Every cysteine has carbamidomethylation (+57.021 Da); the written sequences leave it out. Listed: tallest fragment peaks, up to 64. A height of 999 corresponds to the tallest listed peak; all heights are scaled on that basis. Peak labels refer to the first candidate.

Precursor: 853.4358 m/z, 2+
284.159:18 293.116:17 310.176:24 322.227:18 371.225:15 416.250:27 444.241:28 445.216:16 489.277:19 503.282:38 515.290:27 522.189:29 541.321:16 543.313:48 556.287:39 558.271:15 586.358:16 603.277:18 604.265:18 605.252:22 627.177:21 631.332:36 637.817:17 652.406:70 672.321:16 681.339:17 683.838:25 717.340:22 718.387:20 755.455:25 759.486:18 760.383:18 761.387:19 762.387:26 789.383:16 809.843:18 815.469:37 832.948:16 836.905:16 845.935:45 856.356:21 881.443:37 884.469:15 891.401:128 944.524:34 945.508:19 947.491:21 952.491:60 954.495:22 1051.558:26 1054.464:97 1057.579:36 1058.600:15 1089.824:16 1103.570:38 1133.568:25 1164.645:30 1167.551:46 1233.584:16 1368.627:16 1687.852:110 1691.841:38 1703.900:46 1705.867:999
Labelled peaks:
556.287: y4
891.401: y7
1054.464: y8
1167.551: y9
789.383: y13++
652.406: b6
815.469: b7
1705.867: parent
Sequences that fit: {"KPLEALYGYDYFAR": "fairly high, 90%"}
Modified residues: none
Intensity explained: 50%

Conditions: The sample was prepared from Homo sapiens. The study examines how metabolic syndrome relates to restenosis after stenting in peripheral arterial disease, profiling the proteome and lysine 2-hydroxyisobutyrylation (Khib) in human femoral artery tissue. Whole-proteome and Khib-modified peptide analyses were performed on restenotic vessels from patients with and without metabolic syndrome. Digest: trypsin. Acquisition was done on timsTOF Pro. These are deconvoluted peaks, so an ion of higher charge, the precursor included, can appear at its 1+ m/z.